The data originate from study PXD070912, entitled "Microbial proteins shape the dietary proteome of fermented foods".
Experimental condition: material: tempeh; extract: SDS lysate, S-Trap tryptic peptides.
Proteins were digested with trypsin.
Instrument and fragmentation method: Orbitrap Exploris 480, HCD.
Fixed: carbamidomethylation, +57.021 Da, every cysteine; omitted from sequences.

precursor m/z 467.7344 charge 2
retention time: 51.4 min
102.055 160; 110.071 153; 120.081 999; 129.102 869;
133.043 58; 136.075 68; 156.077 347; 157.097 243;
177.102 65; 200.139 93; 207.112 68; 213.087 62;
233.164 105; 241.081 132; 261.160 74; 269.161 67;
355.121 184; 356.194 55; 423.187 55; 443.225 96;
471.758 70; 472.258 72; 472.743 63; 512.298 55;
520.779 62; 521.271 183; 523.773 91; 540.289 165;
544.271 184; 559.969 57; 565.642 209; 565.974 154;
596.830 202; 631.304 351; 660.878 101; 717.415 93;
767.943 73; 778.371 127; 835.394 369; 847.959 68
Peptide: VGFSTSSLH
Confidence: 0.99
Lower-ranked matches: none found
Molecular formula: C41H63N11O14 | Calculated mass: 933.4556 Da | Precursor mass error: -1.4 ppm | Intensity explained: 58% | Cleavages seen: 8 of 8 | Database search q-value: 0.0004 | Precursor neutral mass: 933.454 Da
Peak labels: {"110.071": "imm. H", "120.081": "imm. F", "129.102": "a2", "156.077": "y1", "157.097": "b2", "269.161": "y2", "356.194": "y3", "423.187": "int FSTS", "443.225": "y4", "544.271": "y5", "631.304": "y6", "778.371": "y7", "835.394": "y8"}